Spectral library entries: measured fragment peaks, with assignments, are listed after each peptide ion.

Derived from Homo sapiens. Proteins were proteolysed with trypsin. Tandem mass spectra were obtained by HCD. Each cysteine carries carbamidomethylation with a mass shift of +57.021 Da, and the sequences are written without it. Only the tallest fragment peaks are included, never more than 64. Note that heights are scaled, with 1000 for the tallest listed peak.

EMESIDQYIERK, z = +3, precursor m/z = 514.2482
-----
#1 101.071=50 (imm(Q))
#2 102.055=225 (a1)
#3 104.053=84 (imm(M))
#4 110.071=102
#5 120.081=1000
#6 129.102=233 (y1-H2O)
#7 130.066=38
#8 130.086=161 (y1-NH3)
#9 136.076=198 (imm(Y))
#10 147.113=344 (y1)
#11 167.082=632
#12 173.129=319
#13 185.092=96
#14 185.164=54
#15 189.087=38
#16 195.088=53
#17 199.071=61
#18 201.124=181
#19 203.118=236
#20 213.086=42
#21 215.085=139
#22 216.098=38
#23 217.080=43
#24 217.099=81
#25 233.095=128 (a2)
#26 242.185=42
#27 243.080=107 (b2-H2O)
#28 244.094=102
#29 244.165=183
#30 251.122=197
#31 251.150=38
#32 260.197=293
#33 261.089=41 (b2)
#34 262.117=43
#35 287.097=49
#36 294.152=43
#37 303.212=55 (y2)
#38 319.158=42
#39 409.729=53 (y6-H2O++)
#40 410.222=124 (y6-NH3++)
#41 416.158=40
#42 418.736=91 (y6++)
#43 432.259=75 (y3)
#44 472.266=37
#45 476.249=254 (y7++)
#46 508.282=67
#47 508.787=71
#48 532.792=114 (y8++)
#49 545.343=143 (y4)
#50 562.287=38
#51 576.309=280 (y9++)
#52 609.319=48
#53 631.822=199 (y10-H2O++)
#54 640.827=178 (y10++)
#55 647.315=42
#56 664.335=49
#57 690.329=40
#58 708.405=162 (y5)
#59 722.408=83
#60 741.374=48
#61 750.317=234
#62 836.461=80 (y6)
#63 881.351=62
#64 951.490=149 (y7)
-----
Probability: 0.99

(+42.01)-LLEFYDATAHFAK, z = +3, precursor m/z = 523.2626
-----
#1 102.055=86 (imm(E))
#2 110.071=102 (imm(H))
#3 120.081=466 (imm(F))
#4 128.107=1000 (a1)
#5 129.103=125 (y1-H2O)
#6 130.087=74 (y1-NH3)
#7 136.076=584 (imm(Y))
#8 147.113=106 (y1)
#9 185.166=65
#10 195.185=48
#11 201.123=185 (y2-NH3)
#12 209.104=31 (AH internal)
#13 215.138=127
#14 218.151=100 (y2)
#15 231.116=63
#16 233.165=56
#17 241.191=432 (a2)
#18 243.133=145 (y4-NH3++)
#19 249.123=338 (EF-CO internal)
#20 251.178=63 (b2-H2O)
#21 261.125=69
#22 261.159=47
#23 263.141=101
#24 269.185=173 (b2)
#25 277.118=110 (EF internal)
#26 279.098=101 (YD internal)
#27 283.145=143
#28 356.173=57 (AHF internal)
#29 365.217=104 (y3)
#30 390.204=39 (LEF internal)
#31 398.229=217 (b3)
#32 426.170=68 (FYD internal)
#33 499.237=30
#34 500.266=41
#35 502.276=185 (y4)
#36 512.257=45 (y9++)
#37 516.526=31
#38 517.314=51
#39 537.203=31
#40 545.306=78 (b4)
#41 573.315=136 (y5)
#42 589.283=62
#43 612.812=31
#44 616.716=31
#45 641.309=50 (y11-H2O++)
#46 643.286=29
#47 669.352=103
#48 669.863=51
#49 674.365=167 (y6)
#50 675.378=43
#51 745.401=173 (y7)
#52 746.418=66
#53 783.406=67
#54 806.364=65
#55 817.420=32
#56 843.446=31
#57 860.427=352 (y8)
#58 861.449=81
#59 1023.484=201 (y9)
#60 1107.276=29
#61 1170.595=85
#62 1222.603=43
#63 1245.500=30
#64 1347.918=31
-----
Probability: 0.99

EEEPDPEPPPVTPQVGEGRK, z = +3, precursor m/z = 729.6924
-----
#1 102.055=105 (a1)
#2 120.081=38
#3 126.055=24
#4 129.102=71 (y1-H2O)
#5 136.076=37
#6 147.112=54 (y1)
#7 185.093=42 (PD-CO internal)
#8 187.109=36
#9 195.076=32
#10 199.108=63 (TP internal)
#11 209.092=23 (EP-H2O internal)
#12 213.087=239 (PD internal)
#13 226.119=22 (PQ internal)
#14 227.103=205 (EP internal)
#15 231.097=67 (a2)
#16 241.082=184 (b2-H2O)
#17 259.092=104 (b2)
#18 276.157=23
#19 324.118=50 (EPD-H2O internal)
#20 324.156=37 (PEP internal)
#21 342.130=52 (EPD internal)
#22 352.114=30
#23 360.236=25 (y3)
#24 370.123=66 (b3-H2O)
#25 388.134=60 (b3)
#26 391.235=26 (PPPV internal)
#27 411.189=25
#28 417.163=24
#29 435.743=141 (y8++)
#30 439.182=96 (EPDP internal)
#31 454.589=100
#32 486.268=41 (y9++)
#33 529.955=97
#34 546.296=45 (y5)
#35 584.329=88 (y11++)
#36 600.649=41 (y17+++)
#37 601.308=24
#38 617.332=73 (PEPPPV internal)
#39 632.853=219 (y12++)
#40 645.365=38 (y6)
#41 669.220=23
#42 672.875=39
#43 681.380=1000 (y13++)
#44 688.832=40
#45 718.366=21
#46 720.833=52
#47 721.333=65
#48 736.897=37 (y14-H2O++)
#49 794.427=161 (y15++)
#50 824.738=23
#51 826.307=27 (b7)
#52 852.438=28
#53 870.479=102 (y8)
#54 896.431=32
#55 897.108=43
#56 900.467=88 (y17++)
#57 900.969=113 (y17++ M+1)
#58 930.454=23
#59 934.773=27
#60 971.524=34 (y9)
#61 1167.649=54 (y11)
#62 1264.702=46 (y12)
#63 1361.751=46 (y13)
#64 1362.744=46 (y13 M+1)
-----
Probability: 0.99

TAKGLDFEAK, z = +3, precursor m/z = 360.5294
-----
#1 102.055=175 (imm(E))
#2 104.053=234
#3 110.071=112
#4 120.081=583 (imm(F))
#5 129.102=1000 (y1-H2O)
#6 130.049=33
#7 130.086=284 (y1-NH3)
#8 131.070=97
#9 136.075=128
#10 145.097=150 (a2)
#11 147.113=574 (y1)
#12 149.074=36
#13 155.081=47 (b2-H2O)
#14 173.092=104 (b2)
#15 183.113=41
#16 187.143=37
#17 191.971=80
#18 197.128=45
#19 200.140=176 (y2-H2O)
#20 201.123=90 (y2-NH3)
#21 201.140=35 (y2-H2O M+1)
#22 208.957=34
#23 213.147=42
#24 215.139=47
#25 217.080=33
#26 218.150=315 (y2)
#27 219.122=44
#28 222.153=164
#29 226.081=32
#30 232.002=35
#31 235.107=94
#32 240.044=33
#33 247.633=48 (y4++)
#34 249.098=36
#35 249.122=39
#36 258.145=36
#37 259.075=83
#38 260.196=122
#39 262.070=41
#40 275.105=34
#41 285.168=50
#42 294.180=42
#43 301.128=37
#44 301.173=43
#45 302.930=35
#46 317.963=90
#47 320.135=41
#48 329.181=237 (y3-H2O)
#49 342.248=51
#50 344.938=47
#51 347.192=52 (y3)
#52 414.234=41 (KGLD internal)
#53 454.247=93 (y8++)
#54 454.743=39
#55 460.312=83
#56 489.760=40 (y9++)
#57 494.264=161 (y4)
#58 500.272=40
#59 571.345=51
#60 586.320=98 (b6)
#61 588.369=52
#62 609.290=147 (y5)
#63 761.374=36 (y7-H2O)
#64 779.394=255 (y7)
-----
Probability: 0.99

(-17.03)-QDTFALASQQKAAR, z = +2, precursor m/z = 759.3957
-----
#1 110.072=126
#2 120.082=746 (imm(F))
#3 129.103=76
#4 147.114=48
#5 157.134=47 (AL-CO internal)
#6 173.093=81
#7 175.120=212 (y1)
#8 183.114=59
#9 185.130=64 (AL internal)
#10 203.104=47
#11 221.129=69
#12 231.099=112
#13 246.157=115 (y2)
#14 288.205=50
#15 317.195=180 (y3)
#16 328.116=138 (b3)
#17 335.152=502
#18 367.238=45
#19 381.180=43
#20 394.724=51 (y7++)
#21 429.179=148
#22 430.242=147 (y8++)
#23 445.291=125 (y4)
#24 447.190=330 (a4)
#25 457.176=209 (b4-H2O)
#26 475.185=827 (b4)
#27 484.244=92
#28 486.786=195 (y9++)
#29 522.305=193 (y10++)
#30 541.283=56
#31 546.223=858 (b5)
#32 550.245=49
#33 569.334=152
#34 573.351=135 (y5)
#35 590.816=74
#36 595.837=74 (y11++)
#37 597.327=360
#38 618.271=47
#39 628.629=44
#40 629.292=54
#41 646.366=83 (y12++)
#42 659.308=179 (b6)
#43 668.409=62
#44 679.293=65
#45 696.398=246
#46 701.410=159 (y6)
#47 705.861=395
#48 715.323=560
#49 723.681=96
#50 730.344=85 (b7)
#51 750.391=72 (parent-H2O++)
#52 750.889=82 (parent-H2O++ M+1)
#53 771.416=44 (y7-NH3)
#54 788.443=714 (y7)
#55 814.392=398
#56 816.389=65
#57 842.461=65 (y8-NH3)
#58 859.479=1000 (y8)
#59 873.904=69
#60 927.475=44
#61 972.564=475 (y9)
#62 998.501=46
#63 1003.469=73
#64 1043.606=241 (y10)
-----
Probability: 0.99